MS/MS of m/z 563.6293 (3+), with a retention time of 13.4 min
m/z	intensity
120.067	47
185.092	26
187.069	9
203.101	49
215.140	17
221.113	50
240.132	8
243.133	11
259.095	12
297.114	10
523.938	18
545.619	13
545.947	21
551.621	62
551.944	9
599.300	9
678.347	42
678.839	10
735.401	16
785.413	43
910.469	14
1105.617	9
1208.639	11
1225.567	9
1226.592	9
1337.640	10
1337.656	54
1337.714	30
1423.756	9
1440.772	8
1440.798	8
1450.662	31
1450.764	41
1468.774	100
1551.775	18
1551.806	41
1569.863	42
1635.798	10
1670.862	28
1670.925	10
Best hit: QGQKKVEELEGEITT (good, 90%)
Modified residues: none | Chemical formula: C71H121N19O28 | Error: +1.9 ppm | Explained intensity: 63% | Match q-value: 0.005 | Protein match: Bone marrow stromal antigen 2 (BST2, Q10589) | Protein positions: 108-122 | Species: Homo sapiens | Neutral mass: 1687.866 Da
What each peak is: 1468.774 -> b13+, 1337.656 -> b12-H2O+, 221.113 -> y2+, 203.101 -> y2-H2O+, 120.067 -> y1+, 785.413 -> b14++, 678.347 -> b12++, 1569.863 -> b14+, 1450.764 -> b13-H2O+, 1551.806 -> b14-H2O+, 215.140 -> internal IT, 910.469 -> b8-NH3+, 259.095 -> internal EE, 1208.639 -> b11-H2O+, 243.133 -> internal EL, 297.114 -> b3-NH3+, 678.839 -> b12++ isotope, 187.069 -> internal EG, 1440.772 -> a13+

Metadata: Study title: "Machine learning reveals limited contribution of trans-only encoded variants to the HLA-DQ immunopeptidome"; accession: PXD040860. The specimen is from Homo sapiens. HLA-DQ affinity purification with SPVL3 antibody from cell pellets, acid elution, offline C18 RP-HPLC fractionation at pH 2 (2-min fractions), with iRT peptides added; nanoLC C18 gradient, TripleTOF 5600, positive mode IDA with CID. The sample: run type: fraction series; strain: IHW09023; material: HLA-homozygous B lymphoblastoid cells; medium: RPMI with 15% fetal bovine serum and sodium pyruvate; extract: HLA-DQ-bound peptides (SPVL3 antibody affinity eluate); fraction: RP-HPLC fraction 19. Undigested sample; no protease applied. Spectra from TripleTOF 5600.